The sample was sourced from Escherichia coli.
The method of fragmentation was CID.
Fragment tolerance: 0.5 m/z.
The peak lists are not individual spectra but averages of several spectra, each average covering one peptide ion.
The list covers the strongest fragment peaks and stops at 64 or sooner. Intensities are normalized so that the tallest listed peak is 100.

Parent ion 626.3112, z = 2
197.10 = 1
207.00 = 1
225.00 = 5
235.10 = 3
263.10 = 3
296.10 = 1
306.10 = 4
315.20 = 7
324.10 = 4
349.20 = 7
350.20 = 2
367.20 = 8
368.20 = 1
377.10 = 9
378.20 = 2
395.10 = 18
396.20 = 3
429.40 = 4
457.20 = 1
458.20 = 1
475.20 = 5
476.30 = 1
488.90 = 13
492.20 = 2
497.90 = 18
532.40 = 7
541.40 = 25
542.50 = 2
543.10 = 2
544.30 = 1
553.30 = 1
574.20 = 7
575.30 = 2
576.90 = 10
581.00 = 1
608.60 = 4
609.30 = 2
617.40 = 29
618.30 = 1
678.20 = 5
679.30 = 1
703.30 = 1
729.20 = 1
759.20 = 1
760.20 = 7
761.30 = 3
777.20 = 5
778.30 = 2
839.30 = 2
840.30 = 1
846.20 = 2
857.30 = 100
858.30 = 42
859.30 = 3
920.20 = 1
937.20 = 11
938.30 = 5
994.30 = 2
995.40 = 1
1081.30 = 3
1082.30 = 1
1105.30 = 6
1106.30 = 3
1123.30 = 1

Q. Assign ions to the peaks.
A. 315.20 [y3], 475.20 [y4], 574.20 [y5], 760.20 [y7], 857.30 [y8], 429.40 [y8++], 497.90 [y9++], 1081.30 [y10], 541.40 [y10++], 576.90 [y11++], 395.10 [b4], 678.20 [b7], 777.20 [b8], 937.20 [b9], 1105.30 [b11], 839.30 [y8-H2O], 488.90 [y9-H2O++], 377.10 [b4-H2O], 367.20 [a4], 617.40 [prec-H2O++], 378.20 [b4-H2O isotope], 396.20 [b4 isotope], 476.30 [y4 isotope], 575.30 [y5 isotope], 679.30 [b7 isotope], 761.30 [y7 isotope], 778.30 [b8 isotope], 858.30 [y8 isotope], 938.30 [b9 isotope], 1082.30 [y10 isotope], 1106.30 [b11 isotope]

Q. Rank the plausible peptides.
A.
1) VASHPGEVC[Carbamidomethyl]PAK (99%)

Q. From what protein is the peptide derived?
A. Alkyl hydroperoxide reductase C (ahpC, P0AE08), residues 158 to 169.

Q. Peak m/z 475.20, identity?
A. For m/z 475.20, the assignment is y4: the last 4 residues (CPAK), charge 1+.

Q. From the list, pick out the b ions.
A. b4, b7, b8, b9 and b11.

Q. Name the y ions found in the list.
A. y3, y4, y5, y7, y8, y9, y10 and y11.